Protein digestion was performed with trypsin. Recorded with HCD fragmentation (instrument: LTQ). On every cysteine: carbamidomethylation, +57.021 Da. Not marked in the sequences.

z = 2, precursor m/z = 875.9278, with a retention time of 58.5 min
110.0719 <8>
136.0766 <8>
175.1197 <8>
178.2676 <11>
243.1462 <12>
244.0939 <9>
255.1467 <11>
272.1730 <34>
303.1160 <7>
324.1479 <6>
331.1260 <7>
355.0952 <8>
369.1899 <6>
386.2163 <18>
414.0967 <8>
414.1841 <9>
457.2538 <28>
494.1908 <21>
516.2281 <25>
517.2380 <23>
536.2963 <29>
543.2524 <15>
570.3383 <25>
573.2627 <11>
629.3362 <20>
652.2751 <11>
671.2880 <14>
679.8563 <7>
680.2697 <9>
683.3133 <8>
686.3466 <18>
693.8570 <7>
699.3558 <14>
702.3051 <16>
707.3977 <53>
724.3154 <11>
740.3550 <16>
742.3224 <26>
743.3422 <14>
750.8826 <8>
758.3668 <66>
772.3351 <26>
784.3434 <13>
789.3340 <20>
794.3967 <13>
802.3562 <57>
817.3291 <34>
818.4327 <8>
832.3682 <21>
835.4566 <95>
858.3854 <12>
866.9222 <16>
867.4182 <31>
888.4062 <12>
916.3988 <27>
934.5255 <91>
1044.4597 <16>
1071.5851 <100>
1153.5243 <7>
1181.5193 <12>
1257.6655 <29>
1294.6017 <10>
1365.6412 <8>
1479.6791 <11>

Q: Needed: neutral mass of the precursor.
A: 1749.841 Da = 2 × (m/z − 1.00728).

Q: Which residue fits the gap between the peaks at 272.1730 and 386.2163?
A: Observed 114.0433, residue mass 114.0429, matched to asparagine (N).

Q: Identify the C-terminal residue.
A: Residue: arginine (R).

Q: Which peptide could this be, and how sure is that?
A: YSNEWHVQHLANPR
Probability: 0.99
Next best: none in contention

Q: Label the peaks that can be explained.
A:
y1 +R	175.1197
y2 +P	272.1730
y3 +N	386.2163
y4 +A	457.2538
y5 +L	570.3383
y6 +H	707.3977
y7 +Q	835.4566
y8 +V	934.5255
y9 +H	1071.5851
y9 2+	536.2963
y10 +W	1257.6655
y10 2+	629.3362
y11 2+ +E	693.8570
y12 2+ +N	750.8826
y13 2+ +S	794.3967
b4	494.1908
b5 +W	680.2697
b6 +H	817.3291
b7 +V	916.3988
b8 +Q	1044.4597
b9 +H	1181.5193
b10 +L	1294.6017
b11 +A	1365.6412
b12 +N	1479.6791
y2-NH3	255.1467
y3-NH3	369.1899
y7-NH3	818.4327
a5	652.2751
a6	789.3340
a7	888.4062
a9	1153.5243
precursor-H2O 2+	866.9222
precursor-NH3 2+	867.4182
internal-NE	244.0939
internal-WH	324.1479
internal-SNE	331.1260
imm. H	110.0719
imm. Y	136.0766